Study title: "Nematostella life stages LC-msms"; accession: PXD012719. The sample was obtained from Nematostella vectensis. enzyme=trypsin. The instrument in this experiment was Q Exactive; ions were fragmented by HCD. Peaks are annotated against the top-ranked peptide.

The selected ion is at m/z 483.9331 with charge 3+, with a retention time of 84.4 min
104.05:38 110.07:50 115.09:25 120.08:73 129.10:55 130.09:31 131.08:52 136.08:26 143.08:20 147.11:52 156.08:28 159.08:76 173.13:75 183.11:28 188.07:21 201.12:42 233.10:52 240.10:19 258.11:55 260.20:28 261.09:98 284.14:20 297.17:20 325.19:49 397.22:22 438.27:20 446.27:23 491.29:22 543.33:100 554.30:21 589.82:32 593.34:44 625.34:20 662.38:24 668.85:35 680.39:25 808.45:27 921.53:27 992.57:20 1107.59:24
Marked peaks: 147.11 y1+ +K, 260.20 y2+ +L, 446.27 y3+ +W, 543.33 y4+ +P, 680.39 y5+ +H, 808.45 y6+ +Q, 921.53 y7+ +L, 992.57 y8+ +A, 1107.59 y9+ +D, 554.30 y9++, 589.82 y10++ +A, 625.34 y11++ +A, 668.85 y12++ +S, 201.12 b2+ +IS, 129.10 y1-H2O+, 130.09 y1-NH3+, 183.11 b2-H2O+, 325.19 b4-H2O+, 173.13 a2+, 115.09 internal AA-CO, 131.08 internal SA-CO, 143.08 internal AA, 159.08 internal SA, 258.11 internal AAD, 284.14 internal PW, 397.22 internal PWL, 110.07 Imm-H
Top hit: ISAADALQHPWLK [99%]
Modified residues: none
Chemical formula: C67H104N18O18
Monoisotopic mass: 1448.7776 Da
Intensity explained: 68%
Source protein: Peripheral plasma membrane protein CASK (NEMVEDRAFT_v1g209174, A7SAA1)
Position in protein: 271-283
Organism: Nematostella vectensis
Order not shown by the fragments: none